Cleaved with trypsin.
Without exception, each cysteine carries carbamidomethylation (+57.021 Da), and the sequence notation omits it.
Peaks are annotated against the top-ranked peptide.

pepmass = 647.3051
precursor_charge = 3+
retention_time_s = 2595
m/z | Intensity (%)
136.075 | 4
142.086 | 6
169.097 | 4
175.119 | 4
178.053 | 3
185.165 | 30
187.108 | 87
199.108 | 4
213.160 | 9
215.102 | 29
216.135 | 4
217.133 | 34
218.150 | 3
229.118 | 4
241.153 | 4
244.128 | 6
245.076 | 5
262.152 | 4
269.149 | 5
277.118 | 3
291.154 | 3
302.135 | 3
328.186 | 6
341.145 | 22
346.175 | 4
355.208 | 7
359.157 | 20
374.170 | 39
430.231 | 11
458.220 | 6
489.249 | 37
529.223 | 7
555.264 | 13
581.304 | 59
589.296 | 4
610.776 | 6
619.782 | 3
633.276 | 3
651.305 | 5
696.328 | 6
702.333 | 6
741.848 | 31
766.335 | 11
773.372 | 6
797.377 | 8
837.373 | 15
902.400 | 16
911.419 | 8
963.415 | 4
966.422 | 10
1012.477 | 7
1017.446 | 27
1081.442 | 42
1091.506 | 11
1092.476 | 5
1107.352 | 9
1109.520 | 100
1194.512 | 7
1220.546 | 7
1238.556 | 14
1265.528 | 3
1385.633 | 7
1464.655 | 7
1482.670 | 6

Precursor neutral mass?
Subtract 1.00728 from the m/z and multiply the result by 3: 1938.893 Da.

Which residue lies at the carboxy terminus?
Lysine, symbol K.

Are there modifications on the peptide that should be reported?
Modifications to report: none.

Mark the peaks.
| m/z | ion |
|---|---|
| 187.108 | a2 |
| 199.108 | internal PT |
| 215.102 | b2 |
| 218.150 | y2 |
| 244.128 | internal VSG |
| 277.118 | internal FE |
| 291.154 | y5^2 |
| 302.135 | b3 |
| 341.145 | b4-H2O |
| 355.208 | y3 |
| 359.157 | b4 |
| 374.170 | internal PFE |
| 430.231 | a5 |
| 458.220 | b5 |
| 529.223 | internal PTNTD |
| 555.264 | y10^2 |
| 581.304 | y5 |
| 610.776 | y11-H2O^2 |
| 619.782 | y11^2 |
| 696.328 | y6 |
| 702.333 | b7 |
| 741.848 | y13^2 |
| 797.377 | y7 |
| 911.419 | y8 |
| 1012.477 | y9 |
| 1091.506 | y10-H2O |
| 1092.476 | y10-NH3 |
| 1109.520 | y10 |
| 1220.546 | y11-H2O |
| 1238.556 | y11 |
| 1385.633 | y12 |
| 1464.655 | y13-H2O |
| 1482.670 | y13 |

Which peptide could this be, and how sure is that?
DVSGVPFEPTNTDPEHAK (0.99)

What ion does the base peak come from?
m/z 1109.520 = y10; the last 10 residues (PTNTDPEHAK), charge 1+.

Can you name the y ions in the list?
y2, y3, y5, y6, y7, y8, y9, y10, y11, y12 and y13.

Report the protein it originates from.
Inositol hexakisphosphate and diphosphoinositol-pentakisphosphate kinase (SMACR_07378, A0A8S8ZM47), residues 605 to 622.